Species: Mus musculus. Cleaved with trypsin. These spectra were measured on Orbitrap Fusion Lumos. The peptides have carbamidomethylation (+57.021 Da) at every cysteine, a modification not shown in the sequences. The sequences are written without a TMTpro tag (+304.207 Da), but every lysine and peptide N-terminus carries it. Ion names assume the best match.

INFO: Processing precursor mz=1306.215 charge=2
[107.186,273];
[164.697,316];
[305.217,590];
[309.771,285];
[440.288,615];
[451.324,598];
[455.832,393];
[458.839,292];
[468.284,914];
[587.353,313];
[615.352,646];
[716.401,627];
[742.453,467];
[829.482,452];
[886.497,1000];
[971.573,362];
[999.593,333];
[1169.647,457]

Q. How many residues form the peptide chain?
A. Its length is 18 residues.

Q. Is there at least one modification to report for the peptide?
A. No reportable modification.

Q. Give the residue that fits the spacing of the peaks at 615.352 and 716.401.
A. With a residue mass of 101.048, threonine (T) matches the gap of 101.049.

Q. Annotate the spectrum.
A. y1 +K = 451.324 | y3 +YQ = 742.453 | y7 = 1169.647 | b1 +Y = 468.284 | b2 +F = 615.352 | b3 +T = 716.401 | b4 +L = 829.482 | b5 +G = 886.497 | b6 +L = 999.593 | a1 = 440.288 | a2 = 587.353 | cleaved tag = 305.217

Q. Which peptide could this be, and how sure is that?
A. YFTLGLPTGSTPLGCYQK [0.99]

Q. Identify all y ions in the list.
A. y1, y3 and y7.

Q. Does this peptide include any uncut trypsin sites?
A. No missed sites.